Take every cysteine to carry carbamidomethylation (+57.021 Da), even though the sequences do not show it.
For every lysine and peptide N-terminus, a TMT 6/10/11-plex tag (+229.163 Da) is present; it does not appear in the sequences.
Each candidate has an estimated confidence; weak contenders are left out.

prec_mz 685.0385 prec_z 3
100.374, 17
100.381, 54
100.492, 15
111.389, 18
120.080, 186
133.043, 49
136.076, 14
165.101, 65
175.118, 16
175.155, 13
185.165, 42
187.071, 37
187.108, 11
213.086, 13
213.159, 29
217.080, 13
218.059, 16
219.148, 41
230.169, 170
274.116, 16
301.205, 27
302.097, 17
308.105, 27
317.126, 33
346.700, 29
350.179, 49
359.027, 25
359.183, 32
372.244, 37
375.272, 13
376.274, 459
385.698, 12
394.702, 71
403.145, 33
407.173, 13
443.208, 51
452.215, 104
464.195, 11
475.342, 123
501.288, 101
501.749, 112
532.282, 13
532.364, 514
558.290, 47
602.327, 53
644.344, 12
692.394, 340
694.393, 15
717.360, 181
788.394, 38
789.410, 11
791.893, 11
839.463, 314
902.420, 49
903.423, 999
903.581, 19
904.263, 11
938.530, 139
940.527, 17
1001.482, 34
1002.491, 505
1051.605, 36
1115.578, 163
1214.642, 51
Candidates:
#1 AAETDADVIVFCGVK (confidence 0.99)
Matched intensity: 83% | From protein: Quinolinate synthase (nadA, A0A3T1CGI1) | Precursor neutral mass: 2052.094 Da | Residues whose order the peaks leave open: none
Identified fragments: 120.080: F immonium, 133.043: C(cam) immonium, 185.165: internal VI-CO, 187.071: internal DA, 213.159: internal VI, 217.080: internal TD, 218.059: internal CG, 230.169: whole tag, 301.205: b1, 302.097: internal DAD, 308.105: internal FC, 317.126: internal CGV, 346.700: y4 2+, 372.244: b2, 376.274: y1, 403.145: internal TDAD, 407.173: internal VFC, 464.195: internal VFCG, 475.342: y2, 501.288: b3, 532.364: y3, 602.327: b4, 692.394: y4, 717.360: b5, 788.394: b6, 839.463: y5, 903.423: b7, 938.530: y6, 1002.491: b8, 1051.605: y7, 1115.578: b9, 1214.642: b10

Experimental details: organism=Qipengyuania flava. Cells lysed in 8 M urea with sonication, reduced, alkylated and digested with trypsin; TMT labelled; high-pH reversed-phase fractionation into 18 fractions; nanoLC-MS/MS on a Q Exactive Plus with an EASY-nLC 1000. Enzymatic digestion was performed using trypsin. Mass spectrometer: Q Exactive Plus. Fragmentation method: HCD.